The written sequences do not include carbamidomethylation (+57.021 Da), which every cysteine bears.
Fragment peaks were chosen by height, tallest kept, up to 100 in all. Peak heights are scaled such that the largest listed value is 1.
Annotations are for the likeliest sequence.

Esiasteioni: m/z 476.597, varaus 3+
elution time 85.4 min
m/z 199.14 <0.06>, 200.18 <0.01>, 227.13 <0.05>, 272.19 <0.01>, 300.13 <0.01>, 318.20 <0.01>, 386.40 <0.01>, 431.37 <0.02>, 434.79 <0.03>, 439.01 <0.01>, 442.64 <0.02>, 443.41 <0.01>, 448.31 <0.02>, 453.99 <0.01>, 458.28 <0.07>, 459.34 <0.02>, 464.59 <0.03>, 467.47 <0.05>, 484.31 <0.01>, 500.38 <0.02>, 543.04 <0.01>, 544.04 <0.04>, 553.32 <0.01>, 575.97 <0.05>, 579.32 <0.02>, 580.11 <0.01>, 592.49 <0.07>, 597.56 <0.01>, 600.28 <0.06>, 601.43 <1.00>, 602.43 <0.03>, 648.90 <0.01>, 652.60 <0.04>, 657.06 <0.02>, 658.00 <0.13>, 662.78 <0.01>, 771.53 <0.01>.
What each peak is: a2 = 199.14; b2 = 227.13; y8 2+ = 442.64; y5-H2O = 579.32; y11 2+ = 601.43; y12 2+ = 658.00
Best hit: LLDSDLSSLHISK (confident, 99%)
Mods: none
Chemical formula: C62H106N16O22
Intensity explained: 63%
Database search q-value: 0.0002
Neutral mass: 1426.769 Da
Order not fixed by the main ion series: D3-D5, L6-K13

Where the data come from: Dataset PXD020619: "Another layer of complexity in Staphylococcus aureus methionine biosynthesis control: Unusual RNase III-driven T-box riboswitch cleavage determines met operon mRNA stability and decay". The sample was taken from Staphylococcus aureus subsp. aureus str. Newman. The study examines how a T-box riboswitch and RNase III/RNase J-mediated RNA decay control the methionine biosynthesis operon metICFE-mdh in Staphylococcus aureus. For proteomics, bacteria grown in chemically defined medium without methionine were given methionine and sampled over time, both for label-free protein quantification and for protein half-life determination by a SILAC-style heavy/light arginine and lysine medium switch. The proteins were cleaved with trypsin. Fragmentation was carried out by CID. The fragment scans are low resolution (about ±0.5 m/z).